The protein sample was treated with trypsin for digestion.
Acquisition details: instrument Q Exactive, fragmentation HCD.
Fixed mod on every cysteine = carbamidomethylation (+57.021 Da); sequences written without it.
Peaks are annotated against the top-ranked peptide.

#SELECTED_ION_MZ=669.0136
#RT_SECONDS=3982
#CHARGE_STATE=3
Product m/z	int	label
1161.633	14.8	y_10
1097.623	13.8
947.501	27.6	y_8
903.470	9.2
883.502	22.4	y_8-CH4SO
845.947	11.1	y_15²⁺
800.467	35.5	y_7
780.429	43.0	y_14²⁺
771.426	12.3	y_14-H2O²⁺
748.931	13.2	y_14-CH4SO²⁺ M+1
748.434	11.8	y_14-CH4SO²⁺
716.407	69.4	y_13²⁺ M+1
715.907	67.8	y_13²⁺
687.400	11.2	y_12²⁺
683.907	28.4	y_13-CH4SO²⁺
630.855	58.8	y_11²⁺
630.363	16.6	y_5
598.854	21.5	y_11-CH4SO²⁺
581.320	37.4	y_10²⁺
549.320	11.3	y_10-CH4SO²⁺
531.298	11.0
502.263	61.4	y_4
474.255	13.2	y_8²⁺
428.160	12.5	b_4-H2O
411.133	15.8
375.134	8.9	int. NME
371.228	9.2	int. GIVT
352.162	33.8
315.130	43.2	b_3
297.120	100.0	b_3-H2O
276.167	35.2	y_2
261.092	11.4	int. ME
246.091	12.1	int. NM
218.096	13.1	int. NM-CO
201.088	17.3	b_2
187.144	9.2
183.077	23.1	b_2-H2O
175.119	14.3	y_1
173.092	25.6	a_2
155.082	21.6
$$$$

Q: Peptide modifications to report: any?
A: Yes. On the peptide: oxidation on M11.

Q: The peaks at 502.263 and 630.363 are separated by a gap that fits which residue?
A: The difference is 128.100, which corresponds to lysine (K), residue mass 128.095.

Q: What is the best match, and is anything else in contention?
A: EANMEGIVTIM[+15.9949]GLKPETR
Match confidence: 0.99

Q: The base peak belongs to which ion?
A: The signal at m/z 297.120 is annotated b_3-H2O: the first 3 residues (EAN), charge 1+ after loss of water.

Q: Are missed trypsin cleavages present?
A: None were missed.

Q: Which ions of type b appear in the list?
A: b2 and b3.

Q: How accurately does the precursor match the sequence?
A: The mass error is +8.5 ppm, as the calculated m/z is 669.0079.